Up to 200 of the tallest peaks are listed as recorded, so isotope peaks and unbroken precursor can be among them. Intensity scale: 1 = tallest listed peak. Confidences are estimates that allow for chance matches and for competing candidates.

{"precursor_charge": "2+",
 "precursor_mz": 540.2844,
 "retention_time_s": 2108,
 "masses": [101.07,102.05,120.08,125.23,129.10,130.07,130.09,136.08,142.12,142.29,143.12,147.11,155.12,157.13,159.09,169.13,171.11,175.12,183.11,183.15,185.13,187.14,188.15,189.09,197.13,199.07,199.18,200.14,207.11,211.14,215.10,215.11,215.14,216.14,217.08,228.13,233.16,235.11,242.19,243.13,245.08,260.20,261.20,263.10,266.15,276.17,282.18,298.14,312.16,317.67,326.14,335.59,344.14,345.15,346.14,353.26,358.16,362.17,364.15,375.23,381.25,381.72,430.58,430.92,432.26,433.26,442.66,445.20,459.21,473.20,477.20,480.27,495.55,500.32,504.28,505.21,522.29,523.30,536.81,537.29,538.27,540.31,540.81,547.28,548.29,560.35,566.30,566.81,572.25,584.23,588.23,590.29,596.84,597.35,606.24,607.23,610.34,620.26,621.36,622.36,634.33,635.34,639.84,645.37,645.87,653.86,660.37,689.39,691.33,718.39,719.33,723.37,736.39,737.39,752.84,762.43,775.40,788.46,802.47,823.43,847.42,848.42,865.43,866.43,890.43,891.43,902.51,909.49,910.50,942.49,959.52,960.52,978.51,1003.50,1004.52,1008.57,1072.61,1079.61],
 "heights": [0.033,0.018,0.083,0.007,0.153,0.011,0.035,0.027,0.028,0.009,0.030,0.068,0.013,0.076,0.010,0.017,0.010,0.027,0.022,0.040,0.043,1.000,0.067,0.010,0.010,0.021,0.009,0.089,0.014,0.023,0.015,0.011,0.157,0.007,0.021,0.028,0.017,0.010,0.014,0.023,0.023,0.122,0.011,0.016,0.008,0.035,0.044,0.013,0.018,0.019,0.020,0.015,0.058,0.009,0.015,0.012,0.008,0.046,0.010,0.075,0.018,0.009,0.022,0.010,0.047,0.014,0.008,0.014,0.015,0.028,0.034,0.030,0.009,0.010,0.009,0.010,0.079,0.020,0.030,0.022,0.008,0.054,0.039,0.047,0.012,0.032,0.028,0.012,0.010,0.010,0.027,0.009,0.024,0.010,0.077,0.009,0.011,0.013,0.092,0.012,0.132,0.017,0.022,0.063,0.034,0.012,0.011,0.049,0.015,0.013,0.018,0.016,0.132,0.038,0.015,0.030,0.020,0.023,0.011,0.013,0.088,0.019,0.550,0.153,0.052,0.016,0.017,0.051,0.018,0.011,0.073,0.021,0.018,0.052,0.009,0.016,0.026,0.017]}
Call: TIEDVFDIK
Assignment confidence: 99%
Mods: none; Calculated monoisotopic mass: 1078.5546 Da; Mass error: -0.4 ppm; Cleavages seen: 8 of 8; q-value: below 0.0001
Explained peaks:
102.05,Imm-E
120.08,Imm-F
129.10,y1-H2O
130.09,y1-NH3
147.11,y1
187.14,a2
188.15,a2 13C
197.13,b2-H2O
215.10,DV internal
215.14,b2
216.14,b2 13C
217.08,ED-CO internal
235.11,FD-CO internal
242.19,y2-H2O
243.13,IE internal
245.08,ED internal
260.20,y2
261.20,y2 13C
263.10,FD internal
358.16,IED internal
362.17,DVF internal
375.23,y3
459.21,b4
477.20,DVFD internal
504.28,y4-H2O
522.29,y4
523.30,y4 13C
621.36,y5
622.36,y5 13C
736.39,y6
737.39,y6 13C
847.42,y7-H2O
848.42,y7-H2O 13C
865.43,y7
866.43,y7 13C
978.51,y8
Likely co-fragmented peptide: NIIFKIDDIDGISR, charge 3, m/z 540.30; its peaks: y1 175.12, b2 228.13, y4 432.26, y5 547.28, y6 660.37, y7 775.40, y8 890.43, b8 959.52, y9 1003.50, b9 1072.61

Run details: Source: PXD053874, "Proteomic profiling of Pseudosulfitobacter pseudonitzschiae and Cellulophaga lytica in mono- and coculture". Organisms in this study: Cellulophaga lytica and Pseudosulfitobacter pseudonitzschiae. Conditions of this sample: material: cells from agar colonies; medium: RMAR agar (1.2% agar). Digestion was done with trypsin. How were the spectra acquired? On Orbitrap Exploris 480, using HCD.